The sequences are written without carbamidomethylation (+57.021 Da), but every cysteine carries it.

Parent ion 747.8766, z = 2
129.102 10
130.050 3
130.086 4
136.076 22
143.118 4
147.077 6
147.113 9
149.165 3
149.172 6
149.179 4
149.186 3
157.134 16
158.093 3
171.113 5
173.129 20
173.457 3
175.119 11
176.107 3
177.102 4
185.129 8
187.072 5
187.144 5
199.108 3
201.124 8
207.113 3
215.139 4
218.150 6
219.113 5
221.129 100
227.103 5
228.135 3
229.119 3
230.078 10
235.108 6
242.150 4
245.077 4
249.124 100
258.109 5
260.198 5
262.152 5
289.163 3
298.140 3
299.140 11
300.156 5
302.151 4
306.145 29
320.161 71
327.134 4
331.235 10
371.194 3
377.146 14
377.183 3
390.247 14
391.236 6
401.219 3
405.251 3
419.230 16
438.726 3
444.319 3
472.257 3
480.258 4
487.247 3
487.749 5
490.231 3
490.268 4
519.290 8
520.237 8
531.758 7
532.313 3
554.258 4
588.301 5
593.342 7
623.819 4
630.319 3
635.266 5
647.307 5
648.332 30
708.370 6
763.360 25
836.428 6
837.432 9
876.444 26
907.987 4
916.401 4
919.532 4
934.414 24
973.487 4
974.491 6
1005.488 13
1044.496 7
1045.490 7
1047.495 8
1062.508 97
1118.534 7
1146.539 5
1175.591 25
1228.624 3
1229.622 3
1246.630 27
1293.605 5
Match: TFAIGEIDEESRK [almost certain, 99%]
Monoisotopic mass: 1493.7362 Da
Error: +1.6 ppm
Intensity explained: 63%
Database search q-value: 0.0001
Residues the ladder does not order: T1-F2, S11-R12
Assignments:
129.102	y1-H2O
130.086	y1-NH3
143.118	int(IG-CO)
147.113	y1
157.134	int(AI-CO)
171.113	int(IG)
185.129	int(AI)
187.072	int(GE)
201.124	int(ID-CO)
219.113	int(FA)
221.129	a2
229.119	int(ID)
242.150	int(AIG)
245.077	int(DE)
249.124	b2
300.156	int(IGE)
302.151	b3-H2O
320.161	b3
371.194	int(AIGE)
390.247	y3
438.726	y7++
472.257	b5-H2O
490.268	b5
519.290	y4
531.758	y9++
588.301	y10++
623.819	y11++
630.319	y5-H2O
648.332	y5
763.360	y6
876.444	y7
1005.488	y8
1044.496	y9-H2O
1045.490	y9-NH3
1062.508	y9
1175.591	y10
1228.624	y11-H2O
1229.622	y11-H2O isotope
1246.630	y11

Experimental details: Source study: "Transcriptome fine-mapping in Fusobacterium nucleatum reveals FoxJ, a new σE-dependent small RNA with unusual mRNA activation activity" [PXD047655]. Sample from Fusobacterium nucleatum subsp. nucleatum ATCC 23726. Recorded for this sample: strain: ATCC 23726; material: cells; genome: NZ_CP028109.1. Enzyme used for proteolysis: trypsin. Instrument: Orbitrap Fusion, HCD.